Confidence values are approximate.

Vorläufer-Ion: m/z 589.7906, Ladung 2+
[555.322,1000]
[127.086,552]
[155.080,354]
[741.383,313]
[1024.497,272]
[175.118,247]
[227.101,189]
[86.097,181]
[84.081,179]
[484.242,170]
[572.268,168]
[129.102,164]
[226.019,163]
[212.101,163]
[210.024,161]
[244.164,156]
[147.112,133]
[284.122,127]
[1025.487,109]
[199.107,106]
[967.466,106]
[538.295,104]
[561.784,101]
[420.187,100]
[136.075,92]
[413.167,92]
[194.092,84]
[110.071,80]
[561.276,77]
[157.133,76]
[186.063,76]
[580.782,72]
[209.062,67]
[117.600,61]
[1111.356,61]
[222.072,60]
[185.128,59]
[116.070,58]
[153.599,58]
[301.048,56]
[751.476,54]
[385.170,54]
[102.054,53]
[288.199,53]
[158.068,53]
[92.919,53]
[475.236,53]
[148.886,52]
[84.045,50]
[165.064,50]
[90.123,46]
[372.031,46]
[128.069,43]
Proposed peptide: GPGPEGEPPSVR
Confidence: 0.99
Modified residues: none | Theoretical neutral mass: 1177.5728 Da | Precursor mass error: -5.2 ppm | Share of listed intensity explained: 57% | Cleavages seen: 6 of 11 | Taxon: Nitrospira moscoviensis | Neutral mass: 1177.567 Da
Matched peaks: 84.045 -> imm E-H2O | 102.054 -> imm E | 127.086 -> a2 | 155.080 -> b2 | 175.118 -> y1 | 194.092 -> b3-H2O | 199.107 -> int PE-CO | 212.101 -> b3 | 227.101 -> int PE | 284.122 -> int GPE | 420.187 -> b5-H2O | 475.236 -> y9-H2O++ | 484.242 -> y9++ | 538.295 -> y5-NH3 | 555.322 -> y5 | 561.276 -> y11++ | 580.782 -> prec-H2O++ | 741.383 -> y7 | 1024.497 -> y10

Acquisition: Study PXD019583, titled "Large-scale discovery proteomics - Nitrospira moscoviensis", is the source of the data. Origin (species): Nitrospira moscoviensis. Experimental condition: run type: fraction series; strain: M-1; genome: NZ_CP011801.1; material: cells; medium: NOB mineral salts medium with nitrite; setting: membrane bioreactor, steady state; extract: soluble protein fraction, high pH reversed-phase fractionated; fraction: high pH fraction 2. Proteolysis: trypsin. Instrument | Q Exactive.